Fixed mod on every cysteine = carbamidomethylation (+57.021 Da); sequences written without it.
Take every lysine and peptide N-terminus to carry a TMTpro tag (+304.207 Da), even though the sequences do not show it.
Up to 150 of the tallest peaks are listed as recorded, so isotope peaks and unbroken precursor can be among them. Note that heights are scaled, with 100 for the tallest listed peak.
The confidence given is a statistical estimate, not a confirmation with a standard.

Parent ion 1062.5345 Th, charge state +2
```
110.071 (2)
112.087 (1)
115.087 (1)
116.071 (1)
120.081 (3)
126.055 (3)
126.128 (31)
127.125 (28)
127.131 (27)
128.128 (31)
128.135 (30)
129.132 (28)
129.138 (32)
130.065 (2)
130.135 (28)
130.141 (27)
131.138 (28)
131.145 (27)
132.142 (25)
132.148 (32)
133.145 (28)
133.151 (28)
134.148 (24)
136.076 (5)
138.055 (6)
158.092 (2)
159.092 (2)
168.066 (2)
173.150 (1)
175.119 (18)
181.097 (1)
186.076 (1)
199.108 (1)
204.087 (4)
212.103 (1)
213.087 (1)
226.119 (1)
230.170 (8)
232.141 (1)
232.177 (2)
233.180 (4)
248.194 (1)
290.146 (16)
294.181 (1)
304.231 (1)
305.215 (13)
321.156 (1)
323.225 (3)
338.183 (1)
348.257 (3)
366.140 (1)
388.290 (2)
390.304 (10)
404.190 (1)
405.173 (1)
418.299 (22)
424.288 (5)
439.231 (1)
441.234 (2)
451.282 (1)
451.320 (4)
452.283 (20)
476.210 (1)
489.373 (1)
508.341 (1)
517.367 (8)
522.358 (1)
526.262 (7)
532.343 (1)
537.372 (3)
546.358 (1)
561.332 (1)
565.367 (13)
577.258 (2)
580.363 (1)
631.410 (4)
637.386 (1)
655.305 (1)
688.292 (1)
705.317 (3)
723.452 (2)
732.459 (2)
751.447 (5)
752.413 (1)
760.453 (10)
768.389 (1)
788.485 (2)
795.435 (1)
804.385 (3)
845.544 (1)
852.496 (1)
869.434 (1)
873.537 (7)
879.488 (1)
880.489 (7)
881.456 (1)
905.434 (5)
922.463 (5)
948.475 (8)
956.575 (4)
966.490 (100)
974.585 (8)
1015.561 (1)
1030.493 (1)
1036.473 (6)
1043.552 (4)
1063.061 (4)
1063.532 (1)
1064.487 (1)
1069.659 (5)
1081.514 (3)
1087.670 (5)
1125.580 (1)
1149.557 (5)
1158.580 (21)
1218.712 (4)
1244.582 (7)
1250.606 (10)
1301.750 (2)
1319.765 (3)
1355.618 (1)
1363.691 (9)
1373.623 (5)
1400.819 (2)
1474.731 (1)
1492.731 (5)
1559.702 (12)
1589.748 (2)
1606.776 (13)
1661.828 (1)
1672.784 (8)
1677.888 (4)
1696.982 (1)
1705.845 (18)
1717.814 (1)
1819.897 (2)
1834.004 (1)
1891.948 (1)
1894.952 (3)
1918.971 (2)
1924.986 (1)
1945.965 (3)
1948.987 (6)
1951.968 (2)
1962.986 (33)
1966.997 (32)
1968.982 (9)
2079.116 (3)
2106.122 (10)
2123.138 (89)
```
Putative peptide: FIWEYDPTLESTYR, probability 0.99
Modified residues: only the fixed ones; Monoisotopic mass: 2123.0536 Da; Error: +0.4 ppm; Organism: Rattus norvegicus; Measured neutral mass: 2123.054 Da
Peak assignments: immonium R-NH3 at 112.087, immonium F at 120.081, reporter at 126.128, reporter at 127.125, reporter at 127.131, reporter at 128.128, reporter at 128.135, reporter at 129.132, reporter at 129.138, reporter at 130.135, reporter at 130.141, reporter at 131.138, reporter at 131.145, reporter at 132.142, reporter at 132.148, reporter at 133.145, reporter at 133.151, reporter at 134.148, immonium Y at 136.076, y1-NH3 at 158.092, immonium W at 159.092, y1 at 175.119, cleaved tag at 305.215, y2-NH3 at 321.156, y2 at 338.183, a1 at 424.288, y3 at 439.231, internal PTLE at 441.234, b1 at 452.283, y4 at 526.262, a2 at 537.372, b2 at 565.367, y5 at 655.305, a3 at 723.452, b3 at 751.447, y6 at 768.389, a4 at 852.496, y7 at 869.434, b4 at 880.489, y8-H2O at 948.475, y8 at 966.490, a5 at 1015.561, b5 at 1043.552, y9-NH3 at 1064.487, y9 at 1081.514, b6 at 1158.580, y10 at 1244.582, y11-H2O at 1355.618, y11 at 1373.623, y12 at 1559.702, y13 at 1672.784

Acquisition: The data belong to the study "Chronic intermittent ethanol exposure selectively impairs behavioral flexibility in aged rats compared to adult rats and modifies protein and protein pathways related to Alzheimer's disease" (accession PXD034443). organism=Rattus norvegicus. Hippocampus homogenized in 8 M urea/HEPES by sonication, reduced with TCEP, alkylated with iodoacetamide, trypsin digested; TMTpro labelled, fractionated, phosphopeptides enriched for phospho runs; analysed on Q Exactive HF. Conditions of this sample: material: hippocampus; time: young adult (8 weeks old at start); tmt mix: ethanol gavage and water gavage rats; fraction: 4. Proteins were digested with trypsin. The instrument used was Q Exactive HF.